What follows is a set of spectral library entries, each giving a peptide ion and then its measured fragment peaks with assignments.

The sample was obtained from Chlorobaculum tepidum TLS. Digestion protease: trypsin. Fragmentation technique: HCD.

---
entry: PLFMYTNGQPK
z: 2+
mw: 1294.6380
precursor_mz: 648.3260
moz: [183.149, 199.180, 201.123, 211.144, 219.149, 227.175, 235.074, 244.165, 245.077, 247.144, 251.150, 258.145, 358.213, 389.216, 392.146, 460.259, 469.263, 516.800, 535.299, 537.315, 585.235, 628.377, 644.337, 699.415, 741.378, 759.411, 763.379, 800.463, 805.378, 807.398, 812.461, 866.484, 876.462, 937.522, 938.438, 1005.482, 1037.501, 1050.609, 1069.479, 1085.511]
I: [0.50, 0.36, 0.37, 0.33, 0.31, 0.19, 0.19, 0.17, 0.39, 0.26, 0.23, 0.13, 0.14, 0.13, 0.16, 0.45, 0.23, 0.14, 0.24, 0.21, 0.14, 0.14, 0.14, 0.40, 0.32, 0.15, 0.28, 1.00, 0.42, 0.16, 0.16, 0.21, 0.21, 0.49, 0.19, 0.20, 0.24, 0.13, 0.26, 0.28]
label: ["a2", null, null, "b2", null, null, null, "y2", null, null, null, null, "b3", null, null, null, null, null, null, null, null, null, "y6", null, null, null, null, null, null, "y7", null, null, null, null, "y8", null, null, null, null, "y9"]
How sure: firm, 99%